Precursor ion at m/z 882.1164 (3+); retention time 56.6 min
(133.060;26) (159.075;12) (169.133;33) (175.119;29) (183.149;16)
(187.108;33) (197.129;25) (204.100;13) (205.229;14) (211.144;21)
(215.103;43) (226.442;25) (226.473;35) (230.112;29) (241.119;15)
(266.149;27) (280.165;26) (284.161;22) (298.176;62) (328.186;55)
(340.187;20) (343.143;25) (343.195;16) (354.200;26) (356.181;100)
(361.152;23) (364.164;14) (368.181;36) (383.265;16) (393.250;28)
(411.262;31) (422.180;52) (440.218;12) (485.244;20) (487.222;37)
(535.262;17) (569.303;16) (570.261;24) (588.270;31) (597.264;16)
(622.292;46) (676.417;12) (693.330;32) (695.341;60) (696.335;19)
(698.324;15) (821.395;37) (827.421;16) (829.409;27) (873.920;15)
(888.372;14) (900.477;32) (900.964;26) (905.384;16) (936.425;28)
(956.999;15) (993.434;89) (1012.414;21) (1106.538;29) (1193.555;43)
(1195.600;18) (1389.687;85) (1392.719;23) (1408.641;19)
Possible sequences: {"[Acetyl]-DILMTQTPLSLPVSLGDQASISC[Carbamidomethyl]R": 0.99}
Mods: acetylation on the N-terminus and carbamidomethylation on C23
Elemental formula: C112H190N30O39S2
Calculated mass: 2643.3248 Da
Intensity explained: 44%
Backbone bonds with an ion: 12 of 23
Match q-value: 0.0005
Fragment assignments:
- 175.12: y1
- 266.15: int(PVS-H2O)
- 280.17: int(PLS-H2O)
- 284.16: int(PVS)
- 298.18: int(PLS)
- 343.14: int(MTQ-H2O)
- 361.15: int(MTQ)
- 411.26: int(PLSL)
- 422.18: y3
- 535.26: y4
- 588.27: y11-H2O^2
- 622.29: y5
- 693.33: y6
- 695.34: y13^2
- 821.40: y7
- 900.48: y17^2
- 936.43: y8
- 993.43: y9
- 1106.54: y10
- 1193.56: y11
- 1389.69: y13

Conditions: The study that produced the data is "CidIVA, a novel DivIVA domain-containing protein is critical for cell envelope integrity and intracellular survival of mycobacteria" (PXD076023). The sample: organism: Mycobacterium smegmatis; material: cell lysate immunoprecipitate; treatment: anti-FLAG pull-down; time: 12 h growth. Proteolysis: trypsin. Fragment spectra were generated by HCD and measured on orbitrap.